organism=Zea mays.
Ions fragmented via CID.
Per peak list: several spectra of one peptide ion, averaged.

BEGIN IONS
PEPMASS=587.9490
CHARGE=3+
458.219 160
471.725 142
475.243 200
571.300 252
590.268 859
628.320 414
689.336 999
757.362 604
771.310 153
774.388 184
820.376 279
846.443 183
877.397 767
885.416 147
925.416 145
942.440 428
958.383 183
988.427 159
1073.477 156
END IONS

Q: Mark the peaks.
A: y4 475.24; y5 +D 590.27; y6 +V 689.34; y7 +M 820.38; y8 +G 877.40; b4 458.22; b5 +L 571.30; b6 +G 628.32; b7 +E 757.36; b8 +Q 885.42; b9 +G 942.44; b9++ 471.73; b10 +M 1073.48; y9-NH3 988.43; b9-NH3 925.42

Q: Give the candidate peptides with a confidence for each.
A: KAEELGEQGMVDEAQK
Confidence: secure, 99%

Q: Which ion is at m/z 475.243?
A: Peak at m/z 475.243, assigned y4: the last 4 residues (EAQK), charge 1+.

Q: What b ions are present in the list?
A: b4, b5, b6, b7, b8, b9 and b10.

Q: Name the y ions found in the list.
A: y4, y5, y6, y7 and y8.